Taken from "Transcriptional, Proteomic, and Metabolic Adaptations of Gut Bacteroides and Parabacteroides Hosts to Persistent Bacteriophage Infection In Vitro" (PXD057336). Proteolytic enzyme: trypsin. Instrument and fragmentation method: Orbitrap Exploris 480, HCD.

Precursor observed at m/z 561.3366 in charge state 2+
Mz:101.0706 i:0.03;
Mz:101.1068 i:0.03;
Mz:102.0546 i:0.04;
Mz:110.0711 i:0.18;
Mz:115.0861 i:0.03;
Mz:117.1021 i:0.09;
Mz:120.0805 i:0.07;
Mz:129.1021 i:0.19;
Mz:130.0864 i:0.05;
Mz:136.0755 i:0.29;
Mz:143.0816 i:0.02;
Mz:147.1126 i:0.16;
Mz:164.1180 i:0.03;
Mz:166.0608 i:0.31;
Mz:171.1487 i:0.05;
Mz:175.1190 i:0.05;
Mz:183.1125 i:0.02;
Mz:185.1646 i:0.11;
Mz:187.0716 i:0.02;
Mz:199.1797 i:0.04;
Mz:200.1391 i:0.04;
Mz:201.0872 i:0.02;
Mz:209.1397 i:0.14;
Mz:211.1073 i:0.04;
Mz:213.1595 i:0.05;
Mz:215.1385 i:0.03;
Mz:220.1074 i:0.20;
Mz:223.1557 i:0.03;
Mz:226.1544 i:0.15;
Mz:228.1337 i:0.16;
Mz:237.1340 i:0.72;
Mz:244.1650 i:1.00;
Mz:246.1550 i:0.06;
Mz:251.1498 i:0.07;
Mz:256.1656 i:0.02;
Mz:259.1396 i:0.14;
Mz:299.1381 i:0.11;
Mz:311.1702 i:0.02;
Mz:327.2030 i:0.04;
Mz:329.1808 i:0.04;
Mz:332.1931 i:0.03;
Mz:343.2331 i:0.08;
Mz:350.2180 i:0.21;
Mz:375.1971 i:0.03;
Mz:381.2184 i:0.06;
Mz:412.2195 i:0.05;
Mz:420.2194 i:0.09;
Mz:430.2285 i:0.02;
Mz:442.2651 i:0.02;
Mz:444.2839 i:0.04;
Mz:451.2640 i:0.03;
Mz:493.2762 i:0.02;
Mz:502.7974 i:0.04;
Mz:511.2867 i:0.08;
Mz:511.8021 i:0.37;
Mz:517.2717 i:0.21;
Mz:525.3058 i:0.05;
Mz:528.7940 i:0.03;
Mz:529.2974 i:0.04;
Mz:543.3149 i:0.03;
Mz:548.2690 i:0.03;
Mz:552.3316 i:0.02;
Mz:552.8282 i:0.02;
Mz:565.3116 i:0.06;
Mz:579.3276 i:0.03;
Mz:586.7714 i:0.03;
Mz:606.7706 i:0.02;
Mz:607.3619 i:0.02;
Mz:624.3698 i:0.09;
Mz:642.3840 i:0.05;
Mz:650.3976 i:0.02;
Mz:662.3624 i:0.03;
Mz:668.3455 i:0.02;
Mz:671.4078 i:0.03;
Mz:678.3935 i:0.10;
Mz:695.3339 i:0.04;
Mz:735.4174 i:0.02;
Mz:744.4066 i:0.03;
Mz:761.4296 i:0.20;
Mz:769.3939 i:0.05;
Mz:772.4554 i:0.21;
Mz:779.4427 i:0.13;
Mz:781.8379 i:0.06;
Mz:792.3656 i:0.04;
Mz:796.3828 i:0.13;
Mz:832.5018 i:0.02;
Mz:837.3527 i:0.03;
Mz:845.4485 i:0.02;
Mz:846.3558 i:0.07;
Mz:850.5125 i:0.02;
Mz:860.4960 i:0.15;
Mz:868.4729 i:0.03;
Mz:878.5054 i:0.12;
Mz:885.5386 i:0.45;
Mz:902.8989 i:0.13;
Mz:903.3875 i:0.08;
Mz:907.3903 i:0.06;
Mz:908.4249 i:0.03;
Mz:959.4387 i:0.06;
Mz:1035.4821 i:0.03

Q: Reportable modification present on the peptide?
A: No.

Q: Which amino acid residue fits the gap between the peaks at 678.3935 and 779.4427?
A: The gap is 101.0492, which matches threonine (T), residue mass 101.0477.

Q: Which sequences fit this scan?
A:
1. VHLTNITVPK (0.99)

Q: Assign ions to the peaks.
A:
101.1068  K immonium
110.0711  H immonium
129.1021  y1-H2O
130.0864  y1-NH3
147.1126  y1
209.1397  a2
215.1385  int. LT
223.1557  int. HL-CO
226.1544  y2-H2O
237.1340  b2
244.1650  y2
251.1498  int. HL
311.1702  int. LTN-H2O
327.2030  y6-H2O++
329.1808  int. LTN
343.2331  y3
350.2180  b3
381.2184  b7-H2O++
430.2285  int. TNIT
442.2651  int. LTNI
444.2839  y4
451.2640  b4
502.7974  y9-H2O++
511.8021  y9++
552.3316  precursor-H2O++
552.8282  precursor-NH3++
565.3116  b5
650.3976  a6
671.4078  y6
678.3935  b6
761.4296  b7-H2O
772.4554  y7
779.4427  b7
850.5125  a8
860.4960  b8-H2O
878.5054  b8
885.5386  y8
Probably co-isolated: VQVILEC[+57.0215]TEHKDSGMPGTSR (4+, m/z 561.77): y1 175.1190, b2 228.1337, y4 420.2194, y5 517.2717, y8 792.3656, y9 907.3903, y10 1035.4821